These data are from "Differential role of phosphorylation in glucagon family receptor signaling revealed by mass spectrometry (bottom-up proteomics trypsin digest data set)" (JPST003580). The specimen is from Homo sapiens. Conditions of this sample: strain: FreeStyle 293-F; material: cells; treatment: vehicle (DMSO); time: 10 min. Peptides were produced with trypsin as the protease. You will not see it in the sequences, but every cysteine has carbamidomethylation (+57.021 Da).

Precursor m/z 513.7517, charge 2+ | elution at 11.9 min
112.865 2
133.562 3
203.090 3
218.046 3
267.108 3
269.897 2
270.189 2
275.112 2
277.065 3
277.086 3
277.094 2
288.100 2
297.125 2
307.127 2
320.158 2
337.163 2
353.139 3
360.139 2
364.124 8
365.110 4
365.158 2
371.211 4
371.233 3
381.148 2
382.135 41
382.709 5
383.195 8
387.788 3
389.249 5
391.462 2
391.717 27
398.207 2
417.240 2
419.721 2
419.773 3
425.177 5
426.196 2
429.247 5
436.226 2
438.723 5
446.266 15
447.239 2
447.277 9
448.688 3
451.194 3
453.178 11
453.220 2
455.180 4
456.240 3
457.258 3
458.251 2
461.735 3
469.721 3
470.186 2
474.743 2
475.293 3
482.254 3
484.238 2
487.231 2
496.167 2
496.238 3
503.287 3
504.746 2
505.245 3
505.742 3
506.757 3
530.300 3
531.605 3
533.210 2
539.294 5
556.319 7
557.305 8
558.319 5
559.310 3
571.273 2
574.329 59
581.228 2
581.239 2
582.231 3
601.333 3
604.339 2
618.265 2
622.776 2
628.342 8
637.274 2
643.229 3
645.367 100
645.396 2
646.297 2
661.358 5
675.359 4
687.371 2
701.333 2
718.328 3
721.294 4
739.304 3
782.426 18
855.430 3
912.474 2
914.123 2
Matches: {"DEHAQGTLR": "99%"}
Error: -0.2 ppm
Explained intensity: 62%
From protein: Glucagon receptor (GCGR, P47871)
Protein positions: 370-378
Organism: Homo sapiens
Cleavage: one end was not made by the enzyme
Peak assignments:
* 267.108 = internal EH
* 337.163 = internal HAQ
* 364.124 = b3-H2O
* 371.233 = y3-H2O
* 382.135 = b3
* 382.709 = y7-H2O++
* 389.249 = y3
* 391.717 = y7++
* 425.177 = a4
* 429.247 = y4-NH3
* 446.266 = y4
* 447.239 = y8-H2O++
* 453.178 = b4
* 456.240 = y8++
* 504.746 = precursor-H2O++
* 505.245 = precursor-NH3++
* 556.319 = y5-H2O
* 557.305 = y5-NH3
* 574.329 = y5
* 581.228 = b5
* 628.342 = y6-NH3
* 645.367 = y6
* 721.294 = b7-H2O
* 739.304 = b7
* 782.426 = y7